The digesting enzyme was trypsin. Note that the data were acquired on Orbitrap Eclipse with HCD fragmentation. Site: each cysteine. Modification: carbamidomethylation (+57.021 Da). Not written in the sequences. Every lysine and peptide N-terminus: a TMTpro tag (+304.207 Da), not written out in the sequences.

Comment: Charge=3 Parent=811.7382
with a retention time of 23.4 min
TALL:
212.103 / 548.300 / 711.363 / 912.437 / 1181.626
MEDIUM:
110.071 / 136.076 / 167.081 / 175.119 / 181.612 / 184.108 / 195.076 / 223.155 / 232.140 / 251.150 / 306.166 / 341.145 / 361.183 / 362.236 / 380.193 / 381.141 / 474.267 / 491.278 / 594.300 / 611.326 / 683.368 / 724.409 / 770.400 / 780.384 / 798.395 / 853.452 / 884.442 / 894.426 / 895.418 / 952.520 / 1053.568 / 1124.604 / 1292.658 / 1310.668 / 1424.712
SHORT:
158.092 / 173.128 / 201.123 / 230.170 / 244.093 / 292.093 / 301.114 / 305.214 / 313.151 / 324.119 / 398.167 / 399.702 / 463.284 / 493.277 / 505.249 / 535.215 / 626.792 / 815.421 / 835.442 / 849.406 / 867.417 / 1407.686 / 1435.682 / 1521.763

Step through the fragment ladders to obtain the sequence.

The uncharged mass of the precursor at m/z 811.7382 (3+) is 2432.193 Da.

y-ion ladder, read starting at the C-terminus, from H2O plus a proton (19.018):
y1 175.119: +156.101 = R
y2 232.140: +57.021 = G
y3 361.183: +129.043 = E
y4 474.267: +113.084 = L/I
y5 611.326: +137.059 = H
y6 724.409: +113.083 = L/I
y7 853.452: +129.043 = E
y8 952.520: +99.068 = V
y9 1053.568: +101.048 = T
y10 1124.604: +71.036 = A
y11 1181.626: +57.022 = G
y12 1310.668: +129.042 = E
y13 1424.712: +114.044 = N
y14 1521.763: +97.051 = P
How far from the last y ion to MH+? 911.44 = residues left unassigned

With a proton (1.007) as the starting point, the b ladder from the N-terminus reads:
b1 362.236: +361.229 = G with the terminal +304.21
b2 491.278: +129.042 = E
b3 548.300: +57.022 = G
b4 711.363: +163.063 = Y
b5 798.395: +87.032 = S
b6 912.437: +114.042 = N

Sequence matched: GEGYSNPNEGATVEIHLEGR (theoretical mass 2432.189 Da). Caveat: nothing in these steps tells L from I.

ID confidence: 0.99
Peaks accounted for:
| m/z | ion |
|---|---|
| 110.071 | immonium H |
| 136.076 | immonium Y |
| 158.092 | y1-NH3 |
| 173.128 | internal-TV-CO |
| 175.119 | y1 |
| 184.108 | internal-NP-CO |
| 201.123 | internal-TV |
| 212.103 | internal-NP |
| 223.155 | internal-IH-CO |
| 232.140 | y2 |
| 244.093 | internal-NE |
| 251.150 | internal-IH |
| 301.114 | internal-NEG |
| 305.214 | tag ion |
| 306.166 | y5^2+ |
| 341.145 | internal-PNE |
| 361.183 | y3 |
| 362.236 | b1 |
| 380.193 | internal-EIH |
| 398.167 | internal-PNEG |
| 463.284 | a2 |
| 474.267 | y4 |
| 491.278 | b2 |
| 493.277 | internal-EIHL |
| 548.300 | b3 |
| 594.300 | y5-NH3 |
| 611.326 | y5 |
| 683.368 | a4 |
| 711.363 | b4 |
| 724.409 | y6 |
| 770.400 | a5 |
| 780.384 | b5-H2O |
| 798.395 | b5 |
| 835.442 | y7-H2O |
| 853.452 | y7 |
| 884.442 | a6 |
| 894.426 | b6-H2O |
| 895.418 | b6-NH3 |
| 912.437 | b6 |
| 952.520 | y8 |
| 1053.568 | y9 |
| 1124.604 | y10 |
| 1181.626 | y11 |
| 1292.658 | y12-H2O |
| 1310.668 | y12 |
| 1407.686 | y13-NH3 |
| 1424.712 | y13 |
| 1521.763 | y14 |